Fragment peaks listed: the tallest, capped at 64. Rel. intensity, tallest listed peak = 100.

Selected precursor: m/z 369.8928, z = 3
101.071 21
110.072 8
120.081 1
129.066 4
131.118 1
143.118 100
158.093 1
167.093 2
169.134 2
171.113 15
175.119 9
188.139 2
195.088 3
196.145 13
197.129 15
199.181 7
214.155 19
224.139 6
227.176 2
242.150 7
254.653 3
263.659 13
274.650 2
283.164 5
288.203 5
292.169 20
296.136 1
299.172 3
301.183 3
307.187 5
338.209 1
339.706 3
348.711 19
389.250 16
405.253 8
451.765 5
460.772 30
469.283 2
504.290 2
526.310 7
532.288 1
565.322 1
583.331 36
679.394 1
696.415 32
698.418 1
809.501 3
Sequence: GLQILGHTLR
Confidence: secure
Molecular formula: C49H86N16O13; Calculated mass: 1106.6560 Da; Precursor error: +0.5 ppm; Intensity explained: 86%; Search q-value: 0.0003
Peak assignments:
101.071 21 imm. Q
110.072 8 imm. H
120.081 1 unassigned
129.066 4 unassigned
131.118 1 unassigned
143.118 100 a2+
158.093 1 y1-NH3+
167.093 2 internal GH-CO
169.134 2 unassigned
171.113 15 b2+
175.119 9 y1+
188.139 2 unassigned
195.088 3 internal GH
196.145 13 unassigned
197.129 15 unassigned
199.181 7 internal IL-CO
214.155 19 internal LQ-CO
224.139 6 unassigned
227.176 2 internal IL
242.150 7 internal LQ
254.653 3 y4-H2O++
263.659 13 y4++
274.650 2 unassigned
283.164 5 y5-H2O++
288.203 5 y2+
292.169 20 y5++
296.136 1 internal GHT
299.172 3 b3+
301.183 3 unassigned
307.187 5 unassigned
338.209 1 unassigned
339.706 3 y6-H2O++
348.711 19 y6++
389.250 16 y3+
405.253 8 y7++
451.765 5 unassigned
460.772 30 y8-NH3++
469.283 2 y8++
504.290 2 unassigned
526.310 7 y4+
532.288 1 unassigned
565.322 1 y5-H2O+
583.331 36 y5+
679.394 1 y6-NH3+
696.415 32 y6+
698.418 1 unassigned
809.501 3 y7+

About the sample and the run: Source organism: Mus musculus. Conditions of this sample: material: brain. The sample was digested using trypsin. The instrument used was Q Exactive.